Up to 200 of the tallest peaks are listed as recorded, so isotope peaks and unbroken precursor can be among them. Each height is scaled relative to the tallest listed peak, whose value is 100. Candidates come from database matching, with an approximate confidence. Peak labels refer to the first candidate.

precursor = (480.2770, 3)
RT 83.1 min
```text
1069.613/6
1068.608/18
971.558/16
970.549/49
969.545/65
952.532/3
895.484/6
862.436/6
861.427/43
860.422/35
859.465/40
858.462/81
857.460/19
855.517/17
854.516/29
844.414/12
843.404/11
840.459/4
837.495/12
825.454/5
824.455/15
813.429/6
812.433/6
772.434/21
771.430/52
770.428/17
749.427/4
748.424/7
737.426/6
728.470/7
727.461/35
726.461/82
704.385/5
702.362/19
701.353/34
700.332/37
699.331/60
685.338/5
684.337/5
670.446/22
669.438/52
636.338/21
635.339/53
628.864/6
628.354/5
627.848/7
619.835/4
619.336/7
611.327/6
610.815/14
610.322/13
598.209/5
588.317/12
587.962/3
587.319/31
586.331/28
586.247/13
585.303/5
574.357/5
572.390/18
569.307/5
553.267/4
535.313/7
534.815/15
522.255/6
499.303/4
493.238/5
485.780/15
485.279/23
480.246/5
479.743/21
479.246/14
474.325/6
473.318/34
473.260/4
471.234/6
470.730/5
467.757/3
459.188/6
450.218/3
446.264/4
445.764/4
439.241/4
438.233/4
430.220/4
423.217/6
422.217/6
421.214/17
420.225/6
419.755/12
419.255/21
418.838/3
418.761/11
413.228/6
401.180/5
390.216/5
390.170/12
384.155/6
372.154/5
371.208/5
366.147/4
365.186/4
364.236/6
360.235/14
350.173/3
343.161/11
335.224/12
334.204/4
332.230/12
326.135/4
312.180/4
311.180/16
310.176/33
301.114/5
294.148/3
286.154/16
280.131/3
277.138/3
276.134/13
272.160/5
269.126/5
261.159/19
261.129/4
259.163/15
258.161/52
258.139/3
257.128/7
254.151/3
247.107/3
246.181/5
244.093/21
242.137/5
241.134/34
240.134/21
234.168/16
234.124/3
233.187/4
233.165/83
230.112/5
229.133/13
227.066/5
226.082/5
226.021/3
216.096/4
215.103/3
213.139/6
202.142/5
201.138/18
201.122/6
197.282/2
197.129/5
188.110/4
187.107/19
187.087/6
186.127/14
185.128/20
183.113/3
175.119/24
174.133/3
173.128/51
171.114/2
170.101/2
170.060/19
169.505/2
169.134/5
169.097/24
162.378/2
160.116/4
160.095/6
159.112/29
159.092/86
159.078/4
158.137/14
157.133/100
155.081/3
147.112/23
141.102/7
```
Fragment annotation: y1 (175.119); y2 (360.235); y3 (473.318); y4 (572.390); y5 (669.438); y5(2+) (335.224); y6 (726.461); y7 (854.516); y8 (969.545); y8(2+) (485.279); y9 (1068.608); y9(2+) (534.815); y10(2+) (627.848); b2 (185.128); b3 (371.208); b5 (585.303); y7-NH3 (837.495); y10-NH3(2+) (619.336); a2 (157.133); int. GPV (254.151); int. DQG (301.114); int. VDQ (343.161); int. WVD (401.180); Imm-W (159.092); a2 13C (158.137); Imm-W 13C (160.095); y3 13C (474.325); y8(2+) 13C (485.780); y9(2+) 13C (535.313); y10-NH3(2+) 13C (619.835); y10(2+) 13C (628.354); y5 13C (670.446); y6 13C (727.461); y6 13C2 (728.470); y7 13C (855.517); y8 13C (970.549); y8 13C2 (971.558); y9 13C (1069.613)
ID: AIWVDQGPVLK[Carbamidomethyl]R 0.90
Intensity explained: 33%; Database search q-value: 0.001; Taxon: Bdellovibrio bacteriovorus

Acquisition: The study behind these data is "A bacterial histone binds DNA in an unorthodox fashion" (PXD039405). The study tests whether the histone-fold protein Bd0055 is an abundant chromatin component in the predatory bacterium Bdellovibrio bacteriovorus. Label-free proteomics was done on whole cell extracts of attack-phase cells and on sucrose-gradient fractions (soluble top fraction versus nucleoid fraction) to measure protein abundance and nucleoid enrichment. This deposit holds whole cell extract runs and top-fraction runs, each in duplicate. Sample conditions: organism: Bdellovibrio bacteriovorus; material: cells; extract: whole cell extract; method: Q Exactive, HCD, 120 min gradient. The protease here was trypsin. Precursors were fragmented using HCD.